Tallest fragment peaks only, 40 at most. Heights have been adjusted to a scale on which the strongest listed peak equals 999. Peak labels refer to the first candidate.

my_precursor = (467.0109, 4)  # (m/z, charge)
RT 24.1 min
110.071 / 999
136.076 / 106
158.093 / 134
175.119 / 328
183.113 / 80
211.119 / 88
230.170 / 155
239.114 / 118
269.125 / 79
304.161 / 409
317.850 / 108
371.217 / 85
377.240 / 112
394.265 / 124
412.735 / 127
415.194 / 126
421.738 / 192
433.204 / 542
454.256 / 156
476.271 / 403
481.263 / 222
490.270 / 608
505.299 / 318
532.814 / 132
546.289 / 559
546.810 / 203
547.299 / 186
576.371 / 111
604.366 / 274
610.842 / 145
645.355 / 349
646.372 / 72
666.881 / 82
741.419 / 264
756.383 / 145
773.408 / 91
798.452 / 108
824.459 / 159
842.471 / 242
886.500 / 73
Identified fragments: 110.071 -> imm. H, 158.093 -> y1-NH3, 175.119 -> y1, 211.119 -> int HT-CO, 230.170 -> intact tag, 239.114 -> int HT, 304.161 -> y2, 371.217 -> b4 2+, 377.240 -> b1, 412.735 -> b5-H2O 2+, 415.194 -> y3-H2O, 421.738 -> b5 2+, 433.204 -> y3, 454.256 -> y11 3+, 481.263 -> b6-H2O 2+, 490.270 -> b6 2+, 505.299 -> b2, 546.289 -> y4, 546.810 -> b7 2+, 576.371 -> a3, 604.366 -> b3, 610.842 -> b8 2+, 645.355 -> y5, 741.419 -> b4, 756.383 -> y6-NH3, 773.408 -> y6, 824.459 -> b5-H2O, 842.471 -> b5, 886.500 -> y7
Plausible peptides: {"(+229.16)-FQVHTHLQVIEER": 0.99}
Modified residues: a TMT 6/10/11-plex tag on the N-terminus; Molecular formula: C81[13C]4H134N23[15N]O23; Calculated monoisotopic mass: 1864.0158 Da; Error: -0.7 ppm; Explained intensity: 83%; Bond coverage: 12 of 12; Taxon: Homo sapiens; Order not shown by the fragments: none

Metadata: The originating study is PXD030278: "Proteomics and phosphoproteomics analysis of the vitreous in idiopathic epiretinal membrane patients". The sample was taken from Homo sapiens. The proteins were cleaved with trypsin. Note that the data were acquired on Orbitrap Exploris 480 with HCD fragmentation.